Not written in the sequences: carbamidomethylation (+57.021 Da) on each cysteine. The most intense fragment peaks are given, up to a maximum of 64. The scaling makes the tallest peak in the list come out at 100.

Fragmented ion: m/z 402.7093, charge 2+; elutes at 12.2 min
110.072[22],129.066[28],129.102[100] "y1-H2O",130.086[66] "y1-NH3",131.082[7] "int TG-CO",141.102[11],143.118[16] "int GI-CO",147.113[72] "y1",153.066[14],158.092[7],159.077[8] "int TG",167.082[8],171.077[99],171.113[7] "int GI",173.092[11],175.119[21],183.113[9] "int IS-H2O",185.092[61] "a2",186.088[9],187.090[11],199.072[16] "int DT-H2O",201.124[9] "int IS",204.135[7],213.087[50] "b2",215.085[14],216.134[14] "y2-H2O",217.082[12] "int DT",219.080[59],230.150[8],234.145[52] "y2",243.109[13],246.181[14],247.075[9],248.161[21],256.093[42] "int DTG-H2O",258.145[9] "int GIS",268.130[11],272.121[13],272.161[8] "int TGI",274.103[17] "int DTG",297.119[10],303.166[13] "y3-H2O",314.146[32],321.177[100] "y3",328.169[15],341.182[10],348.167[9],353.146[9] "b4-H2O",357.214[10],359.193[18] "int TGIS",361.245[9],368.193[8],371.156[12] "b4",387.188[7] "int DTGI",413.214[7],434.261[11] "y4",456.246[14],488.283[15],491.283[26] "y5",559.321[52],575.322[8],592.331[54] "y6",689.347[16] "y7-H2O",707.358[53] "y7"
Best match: PDTGISSK [99%]
Calculated monoisotopic mass: 803.4025 Da; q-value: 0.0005; Precursor neutral mass: 803.404 Da; Cleavage: one end was not made by the enzyme; Residues whose order the peaks leave open: none

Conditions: The sample analysed here came from Mus musculus. Sample conditions: strain: C57BL/6J; material: isolated lung alveolar type 2 cells; genotype: wild type (WT/CreERT). Peptides were generated by digestion with trypsin. Spectra were recorded on Q Exactive HF using HCD fragmentation.